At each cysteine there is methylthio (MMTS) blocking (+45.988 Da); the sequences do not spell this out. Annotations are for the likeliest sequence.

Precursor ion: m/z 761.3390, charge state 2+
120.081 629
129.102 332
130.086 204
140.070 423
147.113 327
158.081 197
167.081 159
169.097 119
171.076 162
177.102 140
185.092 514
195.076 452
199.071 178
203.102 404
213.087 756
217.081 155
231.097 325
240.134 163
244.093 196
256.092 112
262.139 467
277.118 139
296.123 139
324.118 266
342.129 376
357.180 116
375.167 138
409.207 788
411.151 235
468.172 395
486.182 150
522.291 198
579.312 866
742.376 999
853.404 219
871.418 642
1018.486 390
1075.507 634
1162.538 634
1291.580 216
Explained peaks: 147.113 -> y1 +K, 262.139 -> y2 +D, 409.207 -> y3 +F, 522.291 -> y4 +L, 579.312 -> y5 +G, 742.376 -> y6 +Y, 871.418 -> y7 +E, 1018.486 -> y8 +F, 1075.507 -> y9 +G, 1162.538 -> y10 +S, 1291.580 -> y11 +E, 231.097 -> b2 +ET, 129.102 -> y1-H2O, 130.086 -> y1-NH3, 853.404 -> y7-H2O, 213.087 -> b2-H2O, 342.129 -> b3-H2O, 486.182 -> b5-H2O, 203.102 -> a2, 199.071 -> internal-ES-H2O, 217.081 -> internal-ES, 277.118 -> internal-FE, 120.081 -> imm F
Top candidate: ETESGFEYGLFDK, probability 99%
Modified residues: none; Chemical formula: C69H96N14O25; Calculated mass: 1520.6671 Da; Error: -2.4 ppm; Measured neutral mass: 1520.663 Da

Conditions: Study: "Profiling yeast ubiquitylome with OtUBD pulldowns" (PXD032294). Biological source: Saccharomyces cerevisiae. Sample details: material: whole cell lysate, affinity pulldown eluate; medium: YPD; time: mid-exponential phase. The enzyme used for digestion was trypsin. Spectrometer: Q Exactive.